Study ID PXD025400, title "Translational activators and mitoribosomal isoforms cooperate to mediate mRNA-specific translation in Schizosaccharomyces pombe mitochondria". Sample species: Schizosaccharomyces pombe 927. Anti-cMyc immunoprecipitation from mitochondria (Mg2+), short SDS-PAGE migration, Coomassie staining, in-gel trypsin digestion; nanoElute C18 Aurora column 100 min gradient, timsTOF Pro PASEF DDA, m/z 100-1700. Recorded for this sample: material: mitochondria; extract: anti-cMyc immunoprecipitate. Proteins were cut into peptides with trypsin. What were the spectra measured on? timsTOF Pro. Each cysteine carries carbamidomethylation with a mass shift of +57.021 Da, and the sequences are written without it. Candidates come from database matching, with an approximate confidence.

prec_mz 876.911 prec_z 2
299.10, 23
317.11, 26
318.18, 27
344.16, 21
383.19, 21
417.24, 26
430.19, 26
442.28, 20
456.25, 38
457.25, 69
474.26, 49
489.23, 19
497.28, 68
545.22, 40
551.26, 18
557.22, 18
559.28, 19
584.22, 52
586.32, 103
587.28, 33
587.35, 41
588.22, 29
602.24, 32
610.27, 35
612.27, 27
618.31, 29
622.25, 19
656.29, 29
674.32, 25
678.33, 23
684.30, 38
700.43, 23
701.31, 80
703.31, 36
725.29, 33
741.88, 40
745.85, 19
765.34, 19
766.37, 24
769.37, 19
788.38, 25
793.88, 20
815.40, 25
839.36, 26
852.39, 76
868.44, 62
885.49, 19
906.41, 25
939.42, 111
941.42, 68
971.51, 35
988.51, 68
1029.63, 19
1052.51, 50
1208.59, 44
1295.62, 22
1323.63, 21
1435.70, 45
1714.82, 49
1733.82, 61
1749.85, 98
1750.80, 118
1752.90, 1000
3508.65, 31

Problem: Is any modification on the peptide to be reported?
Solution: Yes. The peptide carries the following: oxidation on M11.

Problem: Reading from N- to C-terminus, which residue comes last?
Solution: Arginine, symbol R.

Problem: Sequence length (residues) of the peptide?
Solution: A total of 16 residues.

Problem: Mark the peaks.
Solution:
- 299.10: b(3)-H2O
- 317.11: b(3)
- 417.24: y(3)
- 430.19: b(4)
- 545.22: b(5)
- 584.22: b(6)-H2O
- 602.24: b(6)
- 618.31: y(5)
- 701.31: b(7)
- 765.34: y(6)
- 852.39: y(7)
- 939.42: y(8)
- 988.51: y(9)-CH4SO
- 1052.51: y(9)
- 1208.59: y(11)
- 1323.63: y(12)

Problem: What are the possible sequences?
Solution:
1) NSDLDGVLSSM(+15.99)NSIER, secure

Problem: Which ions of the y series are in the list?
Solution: y3, y5, y6, y7, y8, y9, y11 and y12.